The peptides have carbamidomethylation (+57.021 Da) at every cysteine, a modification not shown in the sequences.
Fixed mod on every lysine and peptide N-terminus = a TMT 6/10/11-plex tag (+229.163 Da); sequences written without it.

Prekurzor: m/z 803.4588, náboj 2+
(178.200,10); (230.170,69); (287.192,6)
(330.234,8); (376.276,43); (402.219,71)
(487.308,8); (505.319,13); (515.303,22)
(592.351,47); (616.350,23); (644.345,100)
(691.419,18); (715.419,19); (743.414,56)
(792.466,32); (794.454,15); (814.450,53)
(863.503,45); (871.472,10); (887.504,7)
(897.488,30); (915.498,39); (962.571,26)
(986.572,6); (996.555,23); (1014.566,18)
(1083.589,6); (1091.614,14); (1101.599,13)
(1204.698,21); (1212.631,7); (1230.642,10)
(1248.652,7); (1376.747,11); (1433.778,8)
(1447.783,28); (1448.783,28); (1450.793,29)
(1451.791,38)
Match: GDLEVATVSEK
Estimated probability: 99%
Chemical formula: C64[13C]8H122N14[15N]2O24
Theoretical neutral mass: 1604.9027 Da
Precursor error: +0.2 ppm
Intensity explained: 83%
Bonds covered: 10 of 10
Order not fixed by the main ion series: none
Fragment assignments:
230.17 intact tag
287.19 b1
376.28 y1
402.22 b2
487.31 a3
505.32 y2
515.30 b3
592.35 y3
616.35 a4
644.35 b4
691.42 y4
715.42 a5
743.41 b5
792.47 y5
794.45 p-H2O++
814.45 b6
863.50 y6
887.50 a7
897.49 b7-H2O
915.50 b7
962.57 y7
986.57 a8
996.56 b8-H2O
1014.57 b8
1083.59 b9-H2O
1091.61 y8
1101.60 b9
1204.70 y9
1212.63 b10-H2O
1230.64 b10

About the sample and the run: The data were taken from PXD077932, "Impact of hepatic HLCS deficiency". The biological material was derived from Mus musculus. Sample conditions: run type: fraction series; material: liver; genotype: Hlcs floxed; time: 24 h fasted; tmt mix: eGFP-injected control and iCre-injected Hlcs liver knockout; fraction: 17. Protease used: trypsin. Mass spectrometer Orbitrap Fusion Lumos, fragmentation HCD.